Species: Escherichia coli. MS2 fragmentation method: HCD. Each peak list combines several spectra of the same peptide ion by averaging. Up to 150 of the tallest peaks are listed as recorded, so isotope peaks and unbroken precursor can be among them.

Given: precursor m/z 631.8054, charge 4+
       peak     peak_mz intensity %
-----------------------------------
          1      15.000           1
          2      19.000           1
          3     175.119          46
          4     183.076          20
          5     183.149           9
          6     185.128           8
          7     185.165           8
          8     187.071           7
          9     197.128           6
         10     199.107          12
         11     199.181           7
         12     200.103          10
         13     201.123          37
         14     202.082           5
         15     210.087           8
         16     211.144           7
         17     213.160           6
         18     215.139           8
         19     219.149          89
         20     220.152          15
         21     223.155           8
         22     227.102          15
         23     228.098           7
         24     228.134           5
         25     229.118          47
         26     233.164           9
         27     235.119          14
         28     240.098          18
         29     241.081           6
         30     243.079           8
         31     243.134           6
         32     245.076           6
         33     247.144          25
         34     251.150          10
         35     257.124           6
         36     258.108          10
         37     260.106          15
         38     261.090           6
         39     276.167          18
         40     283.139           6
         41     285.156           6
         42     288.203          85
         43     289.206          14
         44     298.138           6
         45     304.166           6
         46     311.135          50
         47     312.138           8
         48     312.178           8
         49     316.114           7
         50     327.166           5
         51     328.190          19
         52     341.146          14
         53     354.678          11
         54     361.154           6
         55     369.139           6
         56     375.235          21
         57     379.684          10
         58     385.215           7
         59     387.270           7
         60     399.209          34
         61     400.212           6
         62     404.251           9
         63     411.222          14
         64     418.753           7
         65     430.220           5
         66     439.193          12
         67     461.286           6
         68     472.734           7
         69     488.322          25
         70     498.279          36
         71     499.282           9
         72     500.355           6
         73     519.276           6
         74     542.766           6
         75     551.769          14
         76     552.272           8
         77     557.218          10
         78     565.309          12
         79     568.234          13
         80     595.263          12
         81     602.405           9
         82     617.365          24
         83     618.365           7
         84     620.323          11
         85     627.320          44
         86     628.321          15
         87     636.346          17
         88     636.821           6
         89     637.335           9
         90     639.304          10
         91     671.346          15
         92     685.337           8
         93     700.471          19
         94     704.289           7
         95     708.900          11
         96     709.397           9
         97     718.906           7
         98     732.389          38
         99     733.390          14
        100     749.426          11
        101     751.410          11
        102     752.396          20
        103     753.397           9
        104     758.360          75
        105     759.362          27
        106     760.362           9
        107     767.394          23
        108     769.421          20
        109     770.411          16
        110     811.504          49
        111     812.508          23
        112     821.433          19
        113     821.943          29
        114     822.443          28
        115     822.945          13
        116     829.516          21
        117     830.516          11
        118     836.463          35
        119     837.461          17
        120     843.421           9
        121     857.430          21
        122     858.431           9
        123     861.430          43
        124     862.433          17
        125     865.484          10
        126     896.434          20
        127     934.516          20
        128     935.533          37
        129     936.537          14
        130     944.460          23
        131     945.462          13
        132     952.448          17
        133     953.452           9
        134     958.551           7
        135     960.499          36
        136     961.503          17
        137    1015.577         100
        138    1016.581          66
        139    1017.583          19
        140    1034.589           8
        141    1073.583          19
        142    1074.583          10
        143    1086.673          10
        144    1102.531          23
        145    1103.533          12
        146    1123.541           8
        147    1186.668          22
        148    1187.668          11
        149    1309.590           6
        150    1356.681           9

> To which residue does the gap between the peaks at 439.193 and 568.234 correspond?
The gap is 129.041, which matches glutamate (E), residue mass 129.043.

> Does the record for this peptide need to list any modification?
Yes, the peptide has cyclisation to pyroglutamate on Q1.

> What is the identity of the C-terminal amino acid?
R, that is, arginine.

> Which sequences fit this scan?
Q(pyro)AQQELRDWNGLGTSVMEVSHR 99%

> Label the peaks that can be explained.
175.119 -> y1+ | 183.076 -> b2+ | 228.134 -> int. GLG | 283.139 -> a3+ | 285.156 -> int. NGL | 311.135 -> b3+ | 312.138 -> b3+ isotope | 312.178 -> y2+ | 379.684 -> y6++ | 385.215 -> int. LRD | 399.209 -> y3+ | 400.212 -> y3+ isotope | 439.193 -> b4+ | 472.734 -> y8++ | 498.279 -> y4+ | 499.282 -> y4+ isotope | 542.766 -> y10-H2O++ | 551.769 -> y10++ | 552.272 -> y10++ isotope | 568.234 -> b5+ | 627.320 -> y5+ | 628.321 -> y5+ isotope | 636.821 -> y12++ | 758.360 -> y6+ | 759.362 -> y6+ isotope | 760.362 -> y6+ 2nd isotope | 857.430 -> y7+ | 858.431 -> y7+ isotope | 944.460 -> y8+ | 945.462 -> y8+ isotope | 952.448 -> b8+ | 953.452 -> b8+ isotope | 1102.531 -> y10+ | 1103.533 -> y10+ isotope | 1309.590 -> b11+

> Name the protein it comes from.
Phosphoserine aminotransferase (serC, P23721), residues 21 to 42.

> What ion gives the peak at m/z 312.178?
You are looking at y2+ at m/z 312.178, which corresponds to the last 2 residues (HR), charge 1+.